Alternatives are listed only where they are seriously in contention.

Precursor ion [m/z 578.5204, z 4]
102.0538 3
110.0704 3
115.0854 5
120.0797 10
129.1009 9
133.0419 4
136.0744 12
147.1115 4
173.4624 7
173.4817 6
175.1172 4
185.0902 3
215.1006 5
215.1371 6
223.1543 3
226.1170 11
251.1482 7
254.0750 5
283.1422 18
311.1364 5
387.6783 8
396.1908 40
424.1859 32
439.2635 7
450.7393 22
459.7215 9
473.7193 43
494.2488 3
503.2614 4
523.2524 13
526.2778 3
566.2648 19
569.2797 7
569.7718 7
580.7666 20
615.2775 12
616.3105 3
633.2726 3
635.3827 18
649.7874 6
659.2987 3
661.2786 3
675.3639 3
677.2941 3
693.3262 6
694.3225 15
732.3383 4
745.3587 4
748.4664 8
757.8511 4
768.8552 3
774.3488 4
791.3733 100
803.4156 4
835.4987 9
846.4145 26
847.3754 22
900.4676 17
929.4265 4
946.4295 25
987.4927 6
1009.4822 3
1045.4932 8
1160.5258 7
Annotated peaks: 175.1172 (y(1)) | 566.2648 (y(4)) | 694.3225 (y(5)) | 791.3733 (y(6)) | 396.1908 (y(6)(2+)) | 633.2726 (b(6)) | 732.3383 (b(7)) | 424.1859 (b(8)(2+)) | 946.4295 (b(9)) | 473.7193 (b(9)(2+)) | 1045.4932 (b(10)) | 523.2524 (b(10)(2+)) | 1160.5258 (b(11)) | 580.7666 (b(11)(2+)) | 677.2941 (y(5)-NH3) | 774.3488 (y(6)-NH3) | 387.6783 (y(6)-NH3(2+)) | 115.0854 (a(2)) | 215.1006 (internal DV) | 226.1170 (internal PQ) | 110.0704 (imm(H)) | 133.0419 (imm(C(cam))) | 136.0744 (imm(Y))
Rank 1: AAHTHDVDVVDC(cam)SIPQYNNR, probability 99%
Mass error: +3.3 ppm
Explained intensity: 55%
Bonds covered: 10 of 19
Neutral mass: 2310.052 Da
Peptide ends: one end was not made by the enzyme

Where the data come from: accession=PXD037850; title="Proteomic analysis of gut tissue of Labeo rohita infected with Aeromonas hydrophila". Sample species: Labeo rohita. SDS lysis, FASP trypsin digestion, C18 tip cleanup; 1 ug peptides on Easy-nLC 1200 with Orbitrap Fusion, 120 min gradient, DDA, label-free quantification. Recorded for this sample: material: intestine tissue; treatment: vehicle (PBS injection); time: 48 hours post infection. The proteins underwent trypsin digestion. Acquisition: HCD on Orbitrap Fusion.